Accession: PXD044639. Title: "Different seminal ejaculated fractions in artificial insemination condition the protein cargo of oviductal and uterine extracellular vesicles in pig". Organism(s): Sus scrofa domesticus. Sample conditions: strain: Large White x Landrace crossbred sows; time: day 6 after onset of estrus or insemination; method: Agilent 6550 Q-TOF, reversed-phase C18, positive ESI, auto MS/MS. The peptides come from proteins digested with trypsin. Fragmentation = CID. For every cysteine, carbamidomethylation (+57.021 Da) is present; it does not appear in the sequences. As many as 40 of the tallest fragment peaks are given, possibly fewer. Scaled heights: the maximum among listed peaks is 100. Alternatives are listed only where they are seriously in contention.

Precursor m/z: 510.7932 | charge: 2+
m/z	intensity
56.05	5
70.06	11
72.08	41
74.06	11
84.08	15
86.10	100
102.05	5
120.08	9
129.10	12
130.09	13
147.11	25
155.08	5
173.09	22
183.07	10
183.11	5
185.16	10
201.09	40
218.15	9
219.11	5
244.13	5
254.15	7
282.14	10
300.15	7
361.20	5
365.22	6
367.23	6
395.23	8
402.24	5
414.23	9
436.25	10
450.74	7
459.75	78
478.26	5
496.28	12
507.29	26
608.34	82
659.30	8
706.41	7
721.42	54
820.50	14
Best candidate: EAVITAAFAK
Confidence in the match: 99%
Modifications: none | Molecular formula: C47H77N11O14 | Explained intensity: 76% | Bonds covered: 8 of 9 | Protein: Calcyphosin (CAPS, A0A8D0JQJ6) | Position in protein: 95-104 | Neutral mass: 1019.572 Da
Annotation: imm(V) at 72.08, imm(T) at 74.06, imm(K-NH3) at 84.08, imm(L/I) at 86.10, imm(F) at 120.08, y(1)-H2O at 129.10, y(1)-NH3 at 130.09, y(1) at 147.11, a(2) at 173.09, b(2)-H2O at 183.07, b(2) at 201.09, y(2) at 218.15, internal TAA at 244.13, y(5)++ at 254.15, b(3)-H2O at 282.14, b(3) at 300.15, y(3) at 365.22, b(4)-H2O at 395.23, y(8)-NH3++ at 402.24, y(4) at 436.25, b(5)-H2O at 496.28, y(5) at 507.29, y(6) at 608.34, y(7) at 721.42, y(8) at 820.50